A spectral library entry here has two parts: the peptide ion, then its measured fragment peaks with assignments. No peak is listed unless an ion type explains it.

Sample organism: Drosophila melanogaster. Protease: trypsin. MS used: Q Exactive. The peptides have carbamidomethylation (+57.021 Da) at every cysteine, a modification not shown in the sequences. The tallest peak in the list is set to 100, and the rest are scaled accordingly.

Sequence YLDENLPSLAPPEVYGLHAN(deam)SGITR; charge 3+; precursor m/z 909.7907
-----
136.075; 6% Imm-Y,
175.119; 3% y1,
244.092; 1% internal-EN,
245.077; 1% internal-DE,
249.160; 4% a2,
277.154; 1% b2,
280.166; 3% internal-LPS-H2O,
298.175; 6% internal-LPS,
359.119; 4% internal-DEN,
369.213; 5% internal-PSLA,
392.181; 3% b3,
472.202; 4% internal-LDEN,
521.222; 1% b4,
533.304; 9% y5,
618.234; 1% b5-NH3,
635.265; 3% b5,
648.327; 3% y6,
719.363; 2% y7,
748.351; 5% b6,
841.939; 4% y16(2+),
856.420; 2% y8,
1026.514; 2% y10,
1514.750; 5% y14,
1611.822; 100% y15
-----
P(correct): 99%

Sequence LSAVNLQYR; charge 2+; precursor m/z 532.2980
-----
101.070; 7% Imm-Q,
136.076; 6% Imm-Y,
141.065; 3% internal-SA-H2O,
143.118; 33% internal-AV-CO,
158.092; 5% y1-NH3,
159.076; 5% internal-SA,
171.112; 12% internal-AV,
173.128; 28% a2,
175.119; 26% y1,
183.113; 40% b2-H2O,
200.139; 2% internal-NL-CO,
201.123; 19% b2,
228.133; 4% internal-NL,
254.149; 42% b3-H2O,
258.147; 3% internal-SAV,
272.161; 13% b3,
321.154; 2% y2-NH3,
338.182; 16% y2,
466.239; 28% y3,
579.321; 17% y4,
676.338; 6% y5-NH3,
693.366; 100% y5,
792.433; 39% y6,
863.469; 48% y7,
933.486; 5% y8-NH3,
950.506; 27% y8
-----
P(correct): 99%